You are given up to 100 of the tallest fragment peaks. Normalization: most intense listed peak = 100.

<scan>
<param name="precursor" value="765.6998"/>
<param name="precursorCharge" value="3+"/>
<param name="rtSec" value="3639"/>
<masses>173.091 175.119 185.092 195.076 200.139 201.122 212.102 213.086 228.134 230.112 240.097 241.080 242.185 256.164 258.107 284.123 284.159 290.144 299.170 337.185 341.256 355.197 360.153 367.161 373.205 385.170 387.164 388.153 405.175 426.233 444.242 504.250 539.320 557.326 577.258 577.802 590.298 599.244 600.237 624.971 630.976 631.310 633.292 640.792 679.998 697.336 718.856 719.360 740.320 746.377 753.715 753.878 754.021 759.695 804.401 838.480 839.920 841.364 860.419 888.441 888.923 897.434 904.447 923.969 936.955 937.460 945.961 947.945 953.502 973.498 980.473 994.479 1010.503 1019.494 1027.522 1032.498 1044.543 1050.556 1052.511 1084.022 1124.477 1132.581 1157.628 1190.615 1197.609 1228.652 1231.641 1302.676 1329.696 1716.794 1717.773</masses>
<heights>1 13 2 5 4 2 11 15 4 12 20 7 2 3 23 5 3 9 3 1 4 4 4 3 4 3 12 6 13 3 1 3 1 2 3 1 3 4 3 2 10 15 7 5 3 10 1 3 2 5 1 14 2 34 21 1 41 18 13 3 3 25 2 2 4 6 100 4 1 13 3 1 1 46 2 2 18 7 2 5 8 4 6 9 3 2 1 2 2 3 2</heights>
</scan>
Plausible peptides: {"QEFPDATIIRPADTYGTEDR": "99%"}
PTMs: none
Calculated mass: 2294.0815 Da
Precursor error: -1.7 ppm
Intensity explained: 73%
Bond coverage: 15 of 19
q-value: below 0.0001
Protein match: NADH dehydrogenase [ubiquinone] 1 alpha subcomplex subunit 9, mitochondrial (100117594, A0A7M6W8F5)
Residues: 204-223
Protein's organism: Nasonia vitripennis
Precursor neutral mass: 2294.078 Da
Residues the ladder does not order: P11-D13, G16-E18
Peak annotations: 175.119 y1, 290.144 y2, 577.258 y5, 740.320 y6, 841.364 y7, 1124.477 y10, 640.792 y11^2, 697.336 y12^2, 753.878 y13^2, 804.401 y14^2, 839.920 y15^2, 897.434 y16^2, 945.961 y17^2, 630.976 y17^3, 1019.494 y18^2, 679.998 y18^3, 1084.022 y19^2, 258.107 b2, 405.175 b3, 888.923 y16-NH3^2, 936.955 y17-H2O^2, 240.097 b2-H2O, 241.080 b2-NH3, 387.164 b3-H2O, 388.153 b3-NH3, 599.244 b5-H2O, 718.856 b13-H2O^2, 994.479 b18-H2O^2, 230.112 a2, 759.695 prec-H2O^3, 173.091 int AT, 185.092 int PD-CO, 213.086 int PD, 284.123 int PDA, 360.153 int FPD, 385.170 int PDAT, 631.310 y17^3 M+1, 937.460 y17-H2O^2 M+1

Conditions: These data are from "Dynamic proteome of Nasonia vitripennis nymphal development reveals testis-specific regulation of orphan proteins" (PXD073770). The biological source of the sample is Nasonia vitripennis. For digestion, trypsin was used. Instrument for these spectra: Q Exactive HF.